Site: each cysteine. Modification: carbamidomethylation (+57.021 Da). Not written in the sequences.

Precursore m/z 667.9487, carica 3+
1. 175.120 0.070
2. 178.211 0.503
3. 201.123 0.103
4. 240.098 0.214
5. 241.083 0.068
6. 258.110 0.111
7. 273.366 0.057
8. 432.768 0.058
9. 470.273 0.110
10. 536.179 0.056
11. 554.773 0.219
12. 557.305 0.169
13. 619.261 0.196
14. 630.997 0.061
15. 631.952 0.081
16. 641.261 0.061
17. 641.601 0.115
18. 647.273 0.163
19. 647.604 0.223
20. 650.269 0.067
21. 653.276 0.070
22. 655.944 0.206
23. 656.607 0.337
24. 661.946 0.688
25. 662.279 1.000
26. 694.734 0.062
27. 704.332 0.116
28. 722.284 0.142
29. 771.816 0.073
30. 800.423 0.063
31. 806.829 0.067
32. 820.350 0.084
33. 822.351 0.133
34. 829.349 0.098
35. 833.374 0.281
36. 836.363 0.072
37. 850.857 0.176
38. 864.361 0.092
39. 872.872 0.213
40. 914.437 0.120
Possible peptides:
1. EQTTVTCTENGWSPTPR plus a calcium ion in place of two protons (+37.947 Da), site not determined | good, 90%
Annotated peaks: 175.120 (y1), 201.123 (internal-TV), 240.098 (b2-18), 241.083 (b2-17), 258.110 (b2), 470.273 (y4), 557.305 (y5), 661.946 (precursor-18^3+), 662.279 (precursor-17^3+), 722.284 (y12^2+), 771.816 (y13^2+), 820.350 (b7), 822.351 (y14^2+), 864.361 (y15-17^2+), 872.872 (y15^2+), 914.437 (y8)

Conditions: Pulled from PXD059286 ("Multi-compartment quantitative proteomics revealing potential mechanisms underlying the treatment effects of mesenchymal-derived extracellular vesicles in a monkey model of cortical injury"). Species: Macaca mulatta. Conditions of this sample: material: depleted plasma; health: cortical injury of primary motor cortex; time: 14 days after injury (before second infusion). Protease for the digest: trypsin. How were the spectra acquired? On Orbitrap Fusion Lumos, using HCD.